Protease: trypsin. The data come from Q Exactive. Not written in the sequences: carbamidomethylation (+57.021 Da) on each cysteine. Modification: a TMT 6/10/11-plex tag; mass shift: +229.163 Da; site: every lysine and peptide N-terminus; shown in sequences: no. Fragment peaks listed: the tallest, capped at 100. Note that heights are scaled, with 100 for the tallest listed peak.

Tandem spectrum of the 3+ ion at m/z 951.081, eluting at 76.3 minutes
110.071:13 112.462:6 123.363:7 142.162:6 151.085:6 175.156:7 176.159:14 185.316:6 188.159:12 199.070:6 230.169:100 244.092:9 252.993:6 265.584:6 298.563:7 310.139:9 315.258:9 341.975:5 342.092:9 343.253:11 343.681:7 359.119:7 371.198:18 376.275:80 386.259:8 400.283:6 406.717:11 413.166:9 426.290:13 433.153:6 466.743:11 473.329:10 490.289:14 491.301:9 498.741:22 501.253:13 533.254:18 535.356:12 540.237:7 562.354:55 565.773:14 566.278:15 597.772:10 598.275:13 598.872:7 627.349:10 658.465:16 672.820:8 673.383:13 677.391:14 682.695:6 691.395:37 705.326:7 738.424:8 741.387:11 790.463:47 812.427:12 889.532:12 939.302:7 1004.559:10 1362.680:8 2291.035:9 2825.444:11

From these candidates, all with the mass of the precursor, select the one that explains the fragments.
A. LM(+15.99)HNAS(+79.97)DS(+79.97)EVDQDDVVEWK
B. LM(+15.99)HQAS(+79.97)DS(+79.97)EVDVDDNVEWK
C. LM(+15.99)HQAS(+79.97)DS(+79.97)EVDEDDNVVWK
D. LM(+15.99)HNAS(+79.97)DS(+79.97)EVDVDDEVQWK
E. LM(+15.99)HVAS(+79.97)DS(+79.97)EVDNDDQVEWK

A
Per candidate, the matched b and y ions number 14 for A, 7 for B, 5 for C, 10 for D and 8 for E.

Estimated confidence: 99%
Peak annotations:
m/z 376.275: y1
m/z 562.354: y2
m/z 691.395: y3
m/z 790.463: y4
m/z 889.532: y5
m/z 1004.559: y6
m/z 1362.680: y9
m/z 343.253: b1
m/z 490.289: b2
m/z 627.349: b3
m/z 741.387: b4
m/z 371.198: b4++
m/z 812.427: b5
m/z 406.717: b5++
m/z 673.383: y3-H2O
m/z 426.290: b2-CH4SO
m/z 677.391: b4-CH4SO
m/z 498.741: b7-H3PO4++
m/z 315.258: a1
m/z 244.092: internal-DQ
m/z 359.119: internal-DQD
m/z 110.071: H immonium
m/z 230.169: whole tag